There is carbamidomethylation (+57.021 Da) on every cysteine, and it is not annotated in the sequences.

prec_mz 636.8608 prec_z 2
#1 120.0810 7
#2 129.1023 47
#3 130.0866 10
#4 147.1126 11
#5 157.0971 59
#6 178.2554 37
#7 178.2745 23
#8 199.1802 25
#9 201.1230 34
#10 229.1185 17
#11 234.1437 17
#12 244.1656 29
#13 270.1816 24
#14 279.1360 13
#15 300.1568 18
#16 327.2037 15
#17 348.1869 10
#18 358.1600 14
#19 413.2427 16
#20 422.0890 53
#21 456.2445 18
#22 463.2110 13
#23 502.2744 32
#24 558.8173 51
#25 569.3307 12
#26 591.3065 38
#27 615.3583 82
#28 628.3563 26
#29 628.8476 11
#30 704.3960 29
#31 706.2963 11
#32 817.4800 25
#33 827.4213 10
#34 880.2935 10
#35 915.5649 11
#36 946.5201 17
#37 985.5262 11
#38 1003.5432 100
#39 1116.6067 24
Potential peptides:
1) [Carbamyl]-LLGELLKDNSK (90%)
PTMs: carbamylation on the N-terminus | Calculated mass: 1271.7085 Da | Explained intensity: 59% | Bond coverage: 10 of 10 | Taxon: Mus musculus | Measured neutral mass: 1271.707 Da | Stretches of unproven order: none
Peak annotations: y9+ 1003.5432 | b1+ 157.0971 | y10++ 558.8173 | a1+ 129.1023 | y5+ 591.3065 | y9++ 502.2744 | y6+ 704.3960 | precursor-NH3++ 628.3563 | y7+ 817.4800 | b2+ 270.1816 | b4+ 456.2445 | internal-LGE 300.1568 | y2+ 234.1437 | y8+ 946.5201 | internal-LGEL 413.2427 | b3+ 327.2037 | y4+ 463.2110 | b5+ 569.3307 | y9-H2O+ 985.5262 | y1+ 147.1126 | y3+ 348.1869 | y1-NH3+ 130.0866

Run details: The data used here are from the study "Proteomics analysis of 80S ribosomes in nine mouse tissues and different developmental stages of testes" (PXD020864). Biological source: Mus musculus. Conditions of this sample: material: kidney; time: adult; extract: 80S ribosome (monosome) proteins. Digestion was done with trypsin. Precursors were fragmented using HCD; instrument: Orbitrap Fusion Lumos.